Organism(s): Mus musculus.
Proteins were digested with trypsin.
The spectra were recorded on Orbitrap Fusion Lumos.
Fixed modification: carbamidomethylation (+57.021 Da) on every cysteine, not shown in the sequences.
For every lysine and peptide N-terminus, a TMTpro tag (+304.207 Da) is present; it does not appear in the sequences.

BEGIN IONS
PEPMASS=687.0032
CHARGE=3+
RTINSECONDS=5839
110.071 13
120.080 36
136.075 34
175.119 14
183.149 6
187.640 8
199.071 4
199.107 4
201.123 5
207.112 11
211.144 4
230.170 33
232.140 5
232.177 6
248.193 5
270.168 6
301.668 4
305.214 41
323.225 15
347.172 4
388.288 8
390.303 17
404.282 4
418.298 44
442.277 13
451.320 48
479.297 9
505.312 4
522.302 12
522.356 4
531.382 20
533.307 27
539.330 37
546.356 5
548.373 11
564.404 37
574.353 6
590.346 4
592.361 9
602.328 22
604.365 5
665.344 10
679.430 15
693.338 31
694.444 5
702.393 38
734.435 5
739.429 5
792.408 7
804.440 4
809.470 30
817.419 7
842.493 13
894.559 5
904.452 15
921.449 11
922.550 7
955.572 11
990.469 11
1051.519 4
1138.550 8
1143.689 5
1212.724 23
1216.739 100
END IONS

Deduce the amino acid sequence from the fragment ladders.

Precursor at m/z 687.0032 and 3+, hence neutral mass 2057.988 Da.

y ladder, read from the C-terminal end, beginning with water plus a proton (19.018):
y1 175.119: +156.101 = R
y2 232.140: +57.021 = G
y4 442.277: +210.137 = a mass that would fit L/I + P
y5 539.330: +97.053 = P
y6 702.393: +163.063 = Y
y7 817.419: +115.026 = D
y8 904.452: +87.033 = S
y9 1051.519: +147.067 = F
y10 1138.550: +87.031 = S
Interval from the last y ion to the full peptide (MH+): 920.45 = residues not identified by this step

b series | from N-terminus | start H+ (1.007):
b2 533.307: +532.300 = a mass that would fit D + L/I, or E + V, or M + P, or N + N, after taking off the terminal +304.21
b3 693.338: +160.031 = C(+57.02)
b4 792.408: +99.070 = V
b5 921.449: +129.041 = E

The steps fix [gap 532.300]CVESFSDYP[gap 210.137]GR, where a mass stands for residues that they leave open.

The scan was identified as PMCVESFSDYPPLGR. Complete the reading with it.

532.300 = [TMTpro]-PM (calculated 532.300)
210.137 = PL (calculated 210.137)
Whole peptide: calculated 2057.988 Da, measured 2057.988.

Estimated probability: 99%
Fragment matches: {"175.119": "y1", "232.140": "y2", "442.277": "y4", "539.330": "y5", "270.168": "y5++", "702.393": "y6", "817.419": "y7", "904.452": "y8", "1051.519": "y9", "1138.550": "y10", "533.307": "b2", "693.338": "b3", "792.408": "b4", "921.449": "b5", "522.302": "y5-NH3", "990.469": "b6-H2O", "505.312": "a2", "665.344": "a3", "120.080": "F immonium", "136.075": "Y immonium", "305.214": "whole tag"}